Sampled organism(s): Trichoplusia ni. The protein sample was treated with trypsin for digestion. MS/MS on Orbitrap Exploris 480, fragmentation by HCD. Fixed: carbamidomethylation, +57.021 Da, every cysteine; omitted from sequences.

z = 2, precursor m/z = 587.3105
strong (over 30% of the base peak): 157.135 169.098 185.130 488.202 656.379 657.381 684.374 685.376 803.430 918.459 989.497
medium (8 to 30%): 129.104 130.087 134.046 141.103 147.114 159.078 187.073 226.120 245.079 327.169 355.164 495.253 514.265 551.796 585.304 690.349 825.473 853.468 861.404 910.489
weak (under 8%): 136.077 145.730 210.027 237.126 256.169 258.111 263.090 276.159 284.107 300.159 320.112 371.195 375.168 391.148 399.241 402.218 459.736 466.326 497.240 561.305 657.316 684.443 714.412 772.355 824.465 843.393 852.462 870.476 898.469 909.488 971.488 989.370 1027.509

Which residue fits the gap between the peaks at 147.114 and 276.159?
A residue mass of 129.043, that of glutamate (E), matches the observed gap of 129.045.

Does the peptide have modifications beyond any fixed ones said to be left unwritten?
The answer is no.

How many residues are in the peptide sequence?
Residue count: 10.

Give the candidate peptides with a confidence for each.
{"ALADLEREEK": "near certain, 99%"}

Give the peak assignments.
147.114 y1 +K | 276.159 y2 +E | 561.305 y4 +RE | 690.349 y5 +E | 803.430 y6 +L | 402.218 y6^2 | 918.459 y7 +D | 459.736 y7^2 | 989.497 y8 +A | 495.253 y8^2 | 551.796 y9^2 +L | 185.130 b2 +AL | 256.169 b3 +A | 371.195 b4 +D | 898.469 b8 | 1027.509 b9 +E | 514.265 b9^2 | 129.104 y1-H2O | 130.087 y1-NH3 | 971.488 y8-H2O | 157.135 a2 | 870.476 a8 | 300.159 internal LAD | 399.241 internal LER

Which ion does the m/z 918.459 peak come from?
You are looking at y7 at m/z 918.459, which corresponds to the last 7 residues (DLEREEK), charge 1+.

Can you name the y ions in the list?
y1, y2, y4, y5, y6, y7, y8 and y9.

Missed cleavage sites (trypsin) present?
Missed after R7; count 1.